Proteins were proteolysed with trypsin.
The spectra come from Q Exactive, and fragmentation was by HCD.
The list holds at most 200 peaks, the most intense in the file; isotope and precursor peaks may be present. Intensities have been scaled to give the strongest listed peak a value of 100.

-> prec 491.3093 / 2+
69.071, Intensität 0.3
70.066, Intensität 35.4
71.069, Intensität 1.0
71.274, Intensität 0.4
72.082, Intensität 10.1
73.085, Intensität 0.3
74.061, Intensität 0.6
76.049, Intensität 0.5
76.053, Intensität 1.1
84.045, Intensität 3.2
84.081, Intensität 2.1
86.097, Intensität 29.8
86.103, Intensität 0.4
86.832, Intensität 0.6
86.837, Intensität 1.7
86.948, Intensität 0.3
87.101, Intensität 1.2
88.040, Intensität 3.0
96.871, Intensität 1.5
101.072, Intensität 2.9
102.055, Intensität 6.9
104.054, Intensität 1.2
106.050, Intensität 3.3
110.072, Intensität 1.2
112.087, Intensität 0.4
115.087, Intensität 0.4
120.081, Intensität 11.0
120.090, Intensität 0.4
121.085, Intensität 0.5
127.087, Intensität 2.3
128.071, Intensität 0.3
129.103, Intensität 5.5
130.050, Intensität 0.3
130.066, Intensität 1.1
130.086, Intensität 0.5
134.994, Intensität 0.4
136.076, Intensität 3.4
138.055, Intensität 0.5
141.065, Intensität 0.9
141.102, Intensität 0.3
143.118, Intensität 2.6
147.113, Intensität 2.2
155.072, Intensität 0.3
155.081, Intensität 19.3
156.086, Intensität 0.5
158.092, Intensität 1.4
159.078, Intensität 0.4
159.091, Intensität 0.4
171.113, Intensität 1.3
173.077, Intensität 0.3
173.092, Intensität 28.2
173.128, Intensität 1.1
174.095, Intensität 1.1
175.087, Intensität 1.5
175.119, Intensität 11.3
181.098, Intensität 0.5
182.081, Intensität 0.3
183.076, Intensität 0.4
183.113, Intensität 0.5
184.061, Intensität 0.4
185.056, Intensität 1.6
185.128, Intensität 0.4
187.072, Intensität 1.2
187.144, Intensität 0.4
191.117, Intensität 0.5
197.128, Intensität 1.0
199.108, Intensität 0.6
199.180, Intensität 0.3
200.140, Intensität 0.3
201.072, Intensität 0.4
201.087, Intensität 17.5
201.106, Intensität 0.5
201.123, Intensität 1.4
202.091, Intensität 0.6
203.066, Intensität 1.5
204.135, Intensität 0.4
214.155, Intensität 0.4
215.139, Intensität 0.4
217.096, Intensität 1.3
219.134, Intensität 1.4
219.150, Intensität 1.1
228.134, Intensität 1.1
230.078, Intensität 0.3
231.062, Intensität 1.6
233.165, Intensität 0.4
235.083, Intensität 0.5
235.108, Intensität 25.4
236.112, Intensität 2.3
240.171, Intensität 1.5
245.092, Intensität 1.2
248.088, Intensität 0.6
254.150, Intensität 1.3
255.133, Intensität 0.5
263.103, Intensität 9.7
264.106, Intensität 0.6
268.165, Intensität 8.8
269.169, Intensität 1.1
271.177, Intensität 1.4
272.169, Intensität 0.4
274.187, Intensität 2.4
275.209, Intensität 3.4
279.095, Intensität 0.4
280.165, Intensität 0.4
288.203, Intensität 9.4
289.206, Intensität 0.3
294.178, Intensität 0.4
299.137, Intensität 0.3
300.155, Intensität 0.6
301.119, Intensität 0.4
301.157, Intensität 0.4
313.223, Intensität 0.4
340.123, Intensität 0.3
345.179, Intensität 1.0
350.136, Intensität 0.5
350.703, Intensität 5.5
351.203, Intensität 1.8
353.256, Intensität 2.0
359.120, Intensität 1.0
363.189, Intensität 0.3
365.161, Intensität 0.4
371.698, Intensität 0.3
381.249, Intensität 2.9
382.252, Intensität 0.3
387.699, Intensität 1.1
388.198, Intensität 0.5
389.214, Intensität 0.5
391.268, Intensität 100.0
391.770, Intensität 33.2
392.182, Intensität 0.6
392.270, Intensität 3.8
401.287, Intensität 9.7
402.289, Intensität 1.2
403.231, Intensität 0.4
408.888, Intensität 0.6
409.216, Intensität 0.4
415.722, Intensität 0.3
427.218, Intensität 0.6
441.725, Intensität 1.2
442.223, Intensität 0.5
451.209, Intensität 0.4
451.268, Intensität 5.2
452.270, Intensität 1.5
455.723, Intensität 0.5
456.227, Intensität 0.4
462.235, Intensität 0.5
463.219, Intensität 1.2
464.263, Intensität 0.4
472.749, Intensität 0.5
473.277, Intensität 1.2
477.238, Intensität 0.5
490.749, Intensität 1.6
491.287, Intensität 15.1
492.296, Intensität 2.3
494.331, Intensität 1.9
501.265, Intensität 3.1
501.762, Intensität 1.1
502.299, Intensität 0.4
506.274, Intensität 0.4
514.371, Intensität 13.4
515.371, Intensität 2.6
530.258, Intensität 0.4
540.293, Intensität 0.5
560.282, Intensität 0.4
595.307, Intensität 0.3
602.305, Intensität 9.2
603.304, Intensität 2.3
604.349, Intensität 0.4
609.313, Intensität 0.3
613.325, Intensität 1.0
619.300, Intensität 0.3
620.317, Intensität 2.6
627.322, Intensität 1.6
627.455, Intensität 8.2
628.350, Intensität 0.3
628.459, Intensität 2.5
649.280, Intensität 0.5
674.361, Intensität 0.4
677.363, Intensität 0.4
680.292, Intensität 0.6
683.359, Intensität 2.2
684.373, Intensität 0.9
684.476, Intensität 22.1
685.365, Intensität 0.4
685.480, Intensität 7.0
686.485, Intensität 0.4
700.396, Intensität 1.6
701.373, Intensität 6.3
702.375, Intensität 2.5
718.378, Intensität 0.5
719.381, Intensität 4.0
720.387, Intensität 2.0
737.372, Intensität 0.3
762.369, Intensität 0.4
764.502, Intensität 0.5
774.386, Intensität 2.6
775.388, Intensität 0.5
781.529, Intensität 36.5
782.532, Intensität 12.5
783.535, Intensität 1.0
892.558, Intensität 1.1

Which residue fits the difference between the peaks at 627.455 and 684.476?
They sit 57.021 apart, and that matches glycine (G) (residue mass 57.021).

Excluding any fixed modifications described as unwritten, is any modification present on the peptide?
No.

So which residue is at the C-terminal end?
Residue: arginine (R).

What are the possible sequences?
AEPGLLLIR (firm)

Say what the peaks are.
y7^2 = 391.268; y7 = 781.529; imm. P = 70.066; y7^2 M+1 = 391.770; imm. L/I = 86.097; a2 = 173.092; y6 = 684.476; internal PG = 155.081; b2 = 201.087; y4 = 514.371; y7 M+1 = 782.532; y1 = 175.119; y3 = 401.287; y2 = 288.203; internal PGL = 268.165; y5 = 627.455; y6 M+1 = 685.480; imm. E = 102.055; y7^2 M+2 = 392.270; imm. E-H2O = 84.045; internal PGLL = 381.249; internal GL-CO = 143.118; y4 M+1 = 515.371; y5 M+1 = 628.459; internal PG-CO = 127.087; internal PGLLL = 494.331; y2-NH3 = 271.177; y1-NH3 = 158.092; internal GL = 171.113; y3 M+1 = 402.289; y8-H2O = 892.558; internal PGL M+1 = 269.169; a2 M+1 = 174.095; y7 M+2 = 783.535; imm. P M+1 = 71.069; b2 M+1 = 202.091; y7-NH3 = 764.502; internal PG M+1 = 156.086; b2-H2O = 183.076; y6 M+2 = 686.485; imm. R-NH3 = 112.087; y2 M+1 = 289.206; internal PGLL M+1 = 382.252

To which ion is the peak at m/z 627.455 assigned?
Ion y5 is the peak at m/z 627.455: the last 5 residues (LLLIR), charge 1+.